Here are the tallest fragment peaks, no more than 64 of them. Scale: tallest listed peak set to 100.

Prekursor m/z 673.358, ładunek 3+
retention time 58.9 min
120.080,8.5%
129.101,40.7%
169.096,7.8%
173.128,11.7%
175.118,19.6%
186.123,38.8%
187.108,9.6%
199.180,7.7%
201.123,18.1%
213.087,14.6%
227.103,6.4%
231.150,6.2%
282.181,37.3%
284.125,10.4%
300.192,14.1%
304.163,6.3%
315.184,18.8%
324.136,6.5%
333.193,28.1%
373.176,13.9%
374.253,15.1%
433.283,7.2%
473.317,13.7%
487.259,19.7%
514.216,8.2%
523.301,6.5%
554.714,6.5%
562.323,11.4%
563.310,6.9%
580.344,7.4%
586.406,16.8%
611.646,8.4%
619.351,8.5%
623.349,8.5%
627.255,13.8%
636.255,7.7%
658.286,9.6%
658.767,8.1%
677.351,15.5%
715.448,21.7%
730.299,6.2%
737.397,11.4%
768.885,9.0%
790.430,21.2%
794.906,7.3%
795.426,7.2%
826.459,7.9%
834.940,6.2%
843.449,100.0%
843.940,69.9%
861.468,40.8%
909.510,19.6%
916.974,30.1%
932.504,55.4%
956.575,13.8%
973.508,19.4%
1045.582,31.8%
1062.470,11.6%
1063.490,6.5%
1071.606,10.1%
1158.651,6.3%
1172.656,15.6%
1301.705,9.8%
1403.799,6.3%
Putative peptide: GKFPDATETDLQELVAKR, secure
Modified residues: none | Monoisotopic mass: 2017.0480 Da | Bond coverage: 13 of 17 | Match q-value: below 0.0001 | Species: Bos taurus
Annotation: 120.080: imm. F, 169.096: b2-NH3, 175.118: y1, 186.123: b2, 284.125: internal PDA, 315.184: b3-H2O, 333.193: b3, 374.253: y3, 473.317: y4, 514.216: internal PDATE, 586.406: y5, 611.646: y16^3, 715.448: y6, 737.397: y13^2, 794.906: y14^2, 834.940: y15-NH3^2, 843.449: y15^2, 916.974: y16^2, 956.575: y8, 1062.470: b10, 1071.606: y9, 1172.656: y10, 1301.705: y11
Looks chimeric with: VSILAAIDEASKK/2 at m/z 672.89, with 187.108: b2, 300.192: b3, 790.430: y7, 861.468: y8, 932.504: y9, 1045.582: y10

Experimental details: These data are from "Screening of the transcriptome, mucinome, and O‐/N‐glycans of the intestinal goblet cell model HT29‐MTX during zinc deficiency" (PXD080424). Sample organism: Homo sapiens. The digest was prepared with trypsin. Fragmentation was carried out by HCD, with Orbitrap Eclipse as the instrument.